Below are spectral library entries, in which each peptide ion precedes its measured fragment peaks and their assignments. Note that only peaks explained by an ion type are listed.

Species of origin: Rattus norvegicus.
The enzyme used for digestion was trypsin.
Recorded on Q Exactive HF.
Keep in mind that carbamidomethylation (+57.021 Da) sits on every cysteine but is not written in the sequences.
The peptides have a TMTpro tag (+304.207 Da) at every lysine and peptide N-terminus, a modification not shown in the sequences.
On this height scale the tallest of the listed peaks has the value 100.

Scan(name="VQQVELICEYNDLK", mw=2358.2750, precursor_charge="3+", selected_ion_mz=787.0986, peaks=[(136.076, 17, "immonium Y"), (229.118, 5, "internal-VE"), (262.086, 6, "internal-CE-CO"), (290.081, 12, "internal-CE"), (305.214, 10, "cleaved tag"), (404.283, 13, "b1"), (451.320, 48, "y1"), (453.144, 4, "internal-CEY"), (532.341, 16, "b2"), (564.404, 24, "y2"), (660.400, 60, "b3"), (679.432, 18, "y3"), (731.474, 6, "a4"), (759.469, 45, "b4"), (776.443, 6, "y4-NH3"), (793.474, 23, "y4"), (888.511, 100, "b5"), (939.507, 4, "y5-NH3"), (956.537, 15, "y5"), (973.600, 4, "a6"), (1001.595, 60, "b6"), (1085.581, 11, "y6"), (1114.680, 19, "b7"), (1228.585, 5, "y7-NH3"), (1245.612, 12, "y7"), (1403.757, 4, "b9")])
P(correct): 0.99

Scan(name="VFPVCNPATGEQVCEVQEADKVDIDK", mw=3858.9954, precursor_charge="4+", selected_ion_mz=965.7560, peaks=[(169.097, 6, "internal-PA"), (270.145, 7, "internal-PAT"), (275.081, 11, "internal-CN"), (290.080, 6, "internal-CE"), (305.214, 9, "cleaved tag"), (389.149, 6, "internal-VCE"), (404.283, 27, "b1"), (451.320, 33, "y1"), (456.209, 6, "internal-PATGE"), (551.351, 69, "b2"), (566.346, 18, "y2"), (584.267, 8, "internal-PATGEQ"), (648.404, 17, "b3"), (679.431, 21, "y3"), (719.478, 10, "a4"), (747.472, 67, "b4"), (794.457, 34, "y4"), (893.526, 13, "y5"), (907.503, 37, "b5"), (993.550, 7, "a6"), (1021.545, 100, "b6"), (1118.599, 10, "b7"), (1172.608, 14, "b8-NH3"), (1189.635, 26, "b8"), (1272.664, 8, "b9-H2O"), (1290.683, 15, "b9"), (1325.829, 25, "y6"), (1440.855, 18, "y7"), (1511.893, 26, "y8"), (1640.936, 24, "y9"), (1703.873, 9, "b13"), (1751.964, 16, "y10-NH3"), (1768.993, 30, "y10"), (1868.062, 24, "y11"), (1979.087, 5, "y12-H2O"), (1997.105, 19, "y12"), (2139.114, 9, "y13-H2O"), (2157.135, 70, "y13"), (2256.203, 34, "y14"), (2366.240, 12, "y15-H2O"), (2384.261, 12, "y15"), (2513.305, 7, "y16"), (2552.310, 5, "y17-H2O"), (2570.325, 22, "y17"), (2671.375, 19, "y18"), (2821.447, 6, "y20-H2O")])
P(correct): 0.99

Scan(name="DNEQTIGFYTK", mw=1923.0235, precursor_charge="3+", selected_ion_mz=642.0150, peaks=[(120.081, 65, "immonium F"), (136.076, 50, "immonium Y"), (305.214, 18, "cleaved tag"), (420.241, 19, "b1"), (451.320, 68, "y1"), (534.284, 38, "b2"), (552.367, 98, "y2"), (635.331, 13, "a3"), (646.299, 7, "b3-NH3"), (663.326, 83, "b3"), (697.420, 11, "y3-H2O"), (715.431, 63, "y3"), (763.390, 9, "a4"), (791.385, 70, "b4"), (862.498, 16, "y4"), (864.437, 10, "a5"), (874.420, 100, "b5-H2O"), (892.432, 96, "b5"), (901.510, 7, "y5-H2O"), (919.520, 55, "y5"), (987.505, 12, "b6-H2O"), (1005.517, 9, "b6"), (1032.606, 6, "y6"), (1044.524, 6, "b7-H2O"), (1062.538, 43, "b7"), (1209.607, 5, "b8")])
P(correct): 0.99